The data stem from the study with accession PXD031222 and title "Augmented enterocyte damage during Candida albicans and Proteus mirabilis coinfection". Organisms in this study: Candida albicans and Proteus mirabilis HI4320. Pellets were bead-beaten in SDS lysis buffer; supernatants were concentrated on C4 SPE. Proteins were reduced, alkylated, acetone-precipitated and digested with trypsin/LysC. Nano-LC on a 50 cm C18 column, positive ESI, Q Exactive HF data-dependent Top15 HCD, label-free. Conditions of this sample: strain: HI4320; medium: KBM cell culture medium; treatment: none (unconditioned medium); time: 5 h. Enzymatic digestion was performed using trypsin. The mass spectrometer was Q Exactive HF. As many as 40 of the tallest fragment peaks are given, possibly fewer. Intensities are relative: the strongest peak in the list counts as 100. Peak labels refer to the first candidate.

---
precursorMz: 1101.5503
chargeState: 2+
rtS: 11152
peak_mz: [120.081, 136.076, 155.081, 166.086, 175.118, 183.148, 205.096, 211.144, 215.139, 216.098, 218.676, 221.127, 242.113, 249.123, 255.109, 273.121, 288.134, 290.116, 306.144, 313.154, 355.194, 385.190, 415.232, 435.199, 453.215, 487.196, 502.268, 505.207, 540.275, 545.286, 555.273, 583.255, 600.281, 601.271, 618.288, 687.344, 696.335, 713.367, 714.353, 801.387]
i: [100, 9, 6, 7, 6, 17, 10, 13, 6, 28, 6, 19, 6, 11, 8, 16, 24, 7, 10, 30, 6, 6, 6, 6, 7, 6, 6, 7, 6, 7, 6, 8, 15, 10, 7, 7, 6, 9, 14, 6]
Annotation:
* 166.086 = y(1) +F
* 313.154 = y(2) +F
* 216.098 = b(2) +NT
* 273.121 = b(3) +G
* 505.207 = b(5) +MT
* 618.288 = b(6) +L
* 453.215 = y(4)-H2O
* 255.109 = b(3)-H2O
* 487.196 = b(5)-H2O
* 600.281 = b(6)-H2O
* 601.271 = b(6)-NH3
* 713.367 = b(7)-H2O
* 714.353 = b(7)-NH3
* 801.387 = b(8)-NH3
* 155.081 = internal GP
* 183.148 = internal PL-CO
* 205.096 = internal FG
* 211.144 = internal PL
* 215.139 = internal TL
* 221.127 = internal TF-CO
* 242.113 = internal SGP
* 249.123 = internal TF
* 288.134 = internal FGT-H2O
* 290.116 = internal TGM
* 306.144 = internal FGT
* 355.194 = internal SGPL
* 415.232 = internal GPLF
* 120.081 = Imm-F
Candidate sequences:
  NTGMTLLSNIGGASGPLFGTFF | high, 85%
  something unlisted | very low, 15%
Modifications: none; Molecular formula: C100H152N24O30S; Precursor error: +1.5 ppm; Bonds covered: 6 of 21; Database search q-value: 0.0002; Protein: PTS-dependent dihydroxyacetone kinase, ADP-binding subunit (dhaL, B4EW91); Position in protein: 67-88; Order taken from the database: N1-T2, M4-T5, L7-T20